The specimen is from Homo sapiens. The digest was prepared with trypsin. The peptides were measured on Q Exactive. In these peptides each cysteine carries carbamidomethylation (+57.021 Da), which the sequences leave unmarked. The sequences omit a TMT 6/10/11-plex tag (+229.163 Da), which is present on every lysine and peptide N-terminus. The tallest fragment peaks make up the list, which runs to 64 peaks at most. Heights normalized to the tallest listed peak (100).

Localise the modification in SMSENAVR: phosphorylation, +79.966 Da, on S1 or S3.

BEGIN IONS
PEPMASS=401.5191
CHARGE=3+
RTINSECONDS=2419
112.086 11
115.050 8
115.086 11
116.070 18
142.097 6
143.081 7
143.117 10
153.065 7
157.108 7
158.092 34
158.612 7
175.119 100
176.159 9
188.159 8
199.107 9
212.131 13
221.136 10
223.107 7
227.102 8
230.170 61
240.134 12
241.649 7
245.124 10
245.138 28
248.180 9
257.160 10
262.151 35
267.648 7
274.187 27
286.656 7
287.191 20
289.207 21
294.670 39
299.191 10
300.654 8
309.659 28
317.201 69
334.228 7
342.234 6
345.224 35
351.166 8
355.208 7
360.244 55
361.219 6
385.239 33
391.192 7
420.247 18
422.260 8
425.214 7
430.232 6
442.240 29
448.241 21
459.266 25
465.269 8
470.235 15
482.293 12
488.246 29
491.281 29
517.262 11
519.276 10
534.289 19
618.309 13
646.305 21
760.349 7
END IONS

Fits S3, not S1: b1 at 317.201 and b2 at 448.241. Site = S3; peptide = SMS(ph)ENAVR.

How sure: 0.99
Identified fragments: 175.119 = y1; 317.201 = b1; 230.170 = whole tag; 345.224 = y3; 158.092 = y1-NH3; 442.240 = y4-NH3; 274.187 = y2; 459.266 = y4; 289.207 = a1; 448.241 = b2; 646.305 = b4-H3PO4; 420.247 = a2; 517.262 = b3-H3PO4; 112.086 = R-NH3 immonium; 257.160 = y2-NH3; 760.349 = b5-H3PO4; 157.108 = y1-H2O; 430.232 = b2-H2O